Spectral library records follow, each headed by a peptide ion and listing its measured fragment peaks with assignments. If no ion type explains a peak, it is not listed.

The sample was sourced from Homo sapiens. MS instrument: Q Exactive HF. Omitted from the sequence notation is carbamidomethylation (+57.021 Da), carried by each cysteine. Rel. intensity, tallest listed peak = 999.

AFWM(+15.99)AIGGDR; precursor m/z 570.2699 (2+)
#1 120.081:468 immonium F
#2 159.092:999 immonium W
#3 175.119:294 y1
#4 191.118:340 a2
#5 219.112:75 b2
#6 334.121:108 internal WM(+15.99)
#7 334.155:86 internal FW
#8 387.163:88 y4-NH3
#9 404.189:437 y4
#10 405.160:72 internal WM(+15.99)A
#11 452.699:55 y8-NH3++
#12 517.274:411 y5
#13 588.310:770 y6
#14 671.347:664 y7-CH4SO
#15 735.347:333 y7
#16 857.427:362 y8-CH4SO
#17 921.433:112 y8
Certainty: very strong